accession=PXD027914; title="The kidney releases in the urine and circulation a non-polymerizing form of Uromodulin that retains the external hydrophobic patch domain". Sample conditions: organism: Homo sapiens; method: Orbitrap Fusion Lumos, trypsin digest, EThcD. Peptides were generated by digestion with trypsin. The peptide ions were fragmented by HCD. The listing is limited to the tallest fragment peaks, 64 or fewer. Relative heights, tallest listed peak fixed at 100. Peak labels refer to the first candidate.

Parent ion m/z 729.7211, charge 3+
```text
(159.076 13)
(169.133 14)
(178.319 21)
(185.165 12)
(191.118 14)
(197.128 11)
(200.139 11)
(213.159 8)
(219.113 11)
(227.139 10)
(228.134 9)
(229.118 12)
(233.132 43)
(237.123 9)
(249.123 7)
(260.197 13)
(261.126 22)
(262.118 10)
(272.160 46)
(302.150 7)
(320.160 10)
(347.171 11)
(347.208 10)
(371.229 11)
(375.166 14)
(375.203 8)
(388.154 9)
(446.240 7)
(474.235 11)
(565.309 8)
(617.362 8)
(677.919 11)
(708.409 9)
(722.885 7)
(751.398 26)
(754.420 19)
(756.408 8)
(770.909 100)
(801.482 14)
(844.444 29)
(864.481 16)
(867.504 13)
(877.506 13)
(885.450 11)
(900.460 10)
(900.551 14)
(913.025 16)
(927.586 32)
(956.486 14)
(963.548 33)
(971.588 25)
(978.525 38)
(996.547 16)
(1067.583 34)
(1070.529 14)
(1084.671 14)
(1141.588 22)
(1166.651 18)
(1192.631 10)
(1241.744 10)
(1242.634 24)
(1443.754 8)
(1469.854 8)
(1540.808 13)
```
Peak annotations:
- 617.362: y6
- 754.420: y7 +H
- 867.504: y8 +I
- 996.547: y9 +E
- 1067.583: y10 +A
- 1166.651: y11 +V
- 1443.754: y14 +GGY
- 1540.808: y15 +P
- 770.909: y15++
- 844.444: y16++ +F
- 159.076: b2 +SA
- 272.160: b3 +L
- 371.229: b4 +V
- 200.139: y2-H2O
- 302.150: int. FPG
- 320.160: int. GYV
- 375.166: int. PGGY
- 474.235: int. PGGYV
Likeliest peptide: SALVEFPGGYVAEIHQLSAAK [99%]
Modified residues: none
Mass error: +2.0 ppm
Intensity explained: 36%
Cleavages seen: 12 of 20
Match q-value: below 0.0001
Measured neutral mass: 2186.141 Da